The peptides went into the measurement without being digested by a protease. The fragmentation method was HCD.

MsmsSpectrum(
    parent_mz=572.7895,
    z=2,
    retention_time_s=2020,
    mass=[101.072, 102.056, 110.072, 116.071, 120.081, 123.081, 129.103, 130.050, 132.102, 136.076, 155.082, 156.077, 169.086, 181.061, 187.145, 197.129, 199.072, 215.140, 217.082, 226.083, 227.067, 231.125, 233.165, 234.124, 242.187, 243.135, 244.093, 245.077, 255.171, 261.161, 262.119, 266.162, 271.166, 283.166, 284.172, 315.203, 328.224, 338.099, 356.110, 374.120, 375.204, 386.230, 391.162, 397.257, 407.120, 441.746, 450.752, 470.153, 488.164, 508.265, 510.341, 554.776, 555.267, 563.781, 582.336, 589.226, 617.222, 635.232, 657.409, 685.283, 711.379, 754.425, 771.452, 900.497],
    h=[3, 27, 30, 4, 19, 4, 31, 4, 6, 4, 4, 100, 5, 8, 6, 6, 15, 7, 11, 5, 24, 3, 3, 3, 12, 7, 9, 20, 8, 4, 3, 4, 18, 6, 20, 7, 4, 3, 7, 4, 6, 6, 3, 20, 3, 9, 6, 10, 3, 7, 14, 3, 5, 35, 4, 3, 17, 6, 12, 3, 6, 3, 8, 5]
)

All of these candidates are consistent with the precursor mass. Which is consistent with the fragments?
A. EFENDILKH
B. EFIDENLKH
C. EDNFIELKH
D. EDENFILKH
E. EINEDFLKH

D, sequence EDENFILKH.

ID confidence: 99%
Fragment assignments:
102.06 → a1
110.07 → H immonium
120.08 → F immonium
156.08 → y1
217.08 → a2
226.08 → int EN-H2O
227.07 → b2-H2O
233.17 → int FI-CO
234.12 → int NF-CO
242.19 → int LK
244.09 → int EN
245.08 → b2
261.16 → int FI
262.12 → int NF
266.16 → y2-H2O
284.17 → y2
356.11 → b3-H2O
374.12 → b3
375.20 → int NFI
386.23 → y6 2+
391.16 → int ENF
397.26 → y3
441.75 → y7-H2O 2+
450.75 → y7 2+
470.15 → b4-H2O
488.16 → b4
508.27 → y8 2+
510.34 → y4
563.78 → p-H2O 2+
617.22 → b5-H2O
635.23 → b5
657.41 → y5
754.43 → y6-NH3
771.45 → y6
900.50 → y7